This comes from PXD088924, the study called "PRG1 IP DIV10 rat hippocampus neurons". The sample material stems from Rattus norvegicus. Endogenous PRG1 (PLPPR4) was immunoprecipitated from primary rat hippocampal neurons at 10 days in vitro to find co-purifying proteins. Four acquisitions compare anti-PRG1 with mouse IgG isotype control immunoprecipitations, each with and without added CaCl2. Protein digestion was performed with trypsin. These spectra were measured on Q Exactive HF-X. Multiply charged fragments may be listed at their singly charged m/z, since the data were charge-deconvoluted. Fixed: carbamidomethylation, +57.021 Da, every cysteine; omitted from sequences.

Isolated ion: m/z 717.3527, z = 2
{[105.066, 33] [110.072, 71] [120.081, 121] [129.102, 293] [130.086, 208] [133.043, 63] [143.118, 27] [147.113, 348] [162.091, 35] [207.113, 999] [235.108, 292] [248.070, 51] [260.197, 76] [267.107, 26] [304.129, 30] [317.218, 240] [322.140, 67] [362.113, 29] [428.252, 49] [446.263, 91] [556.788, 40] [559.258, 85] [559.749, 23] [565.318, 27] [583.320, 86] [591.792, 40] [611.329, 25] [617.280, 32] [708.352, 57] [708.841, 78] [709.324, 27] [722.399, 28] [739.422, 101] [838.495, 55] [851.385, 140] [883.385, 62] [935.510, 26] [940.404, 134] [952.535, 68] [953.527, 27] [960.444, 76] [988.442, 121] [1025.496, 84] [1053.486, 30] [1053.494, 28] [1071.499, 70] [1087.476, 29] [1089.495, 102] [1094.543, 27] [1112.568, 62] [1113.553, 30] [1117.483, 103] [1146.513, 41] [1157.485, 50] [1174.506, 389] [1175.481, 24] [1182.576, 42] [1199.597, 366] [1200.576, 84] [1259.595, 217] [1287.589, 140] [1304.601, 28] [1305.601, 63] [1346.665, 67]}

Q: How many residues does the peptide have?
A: The peptide has 12 residues.

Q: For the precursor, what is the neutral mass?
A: 1432.691 Da; that is (m/z − 1.00728) times 2.

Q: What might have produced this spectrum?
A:
1) SFSCNVRHEGLK, 0.99

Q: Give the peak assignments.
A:
  110.072 H immonium
  120.081 F immonium
  129.102 y1-H2O
  130.086 y1-NH3
  133.043 C(cam) immonium
  147.113 y1
  207.113 a2
  235.108 b2
  248.070 SC internal
  260.197 y2
  267.107 HE internal
  304.129 b3-H2O
  317.218 y3
  322.140 b3
  362.113 SCN internal
  428.252 y4-H2O
  446.263 y4
  556.788 y9++
  583.320 y5
  591.792 y10-NH3++
  708.352 parent-H2O++
  708.841 parent-NH3++
  722.399 y6-NH3
  739.422 y6
  838.495 y7
  851.385 b7
  935.510 y8-NH3
  952.535 y8
  960.444 a8
  988.442 b8
  1089.495 a9
  1112.568 y9
  1117.483 b9
  1146.513 a10
  1157.485 b10-NH3
  1174.506 b10
  1182.576 y10-NH3
  1199.597 y10
  1259.595 a11
  1287.589 b11
  1346.665 y11

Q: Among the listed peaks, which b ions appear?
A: b2, b3, b7, b8, b9, b10 and b11.

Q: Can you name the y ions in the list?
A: y1, y2, y3, y4, y5, y6, y7, y8, y9, y10 and y11.

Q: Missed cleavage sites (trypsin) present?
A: Yes, 1: after R7.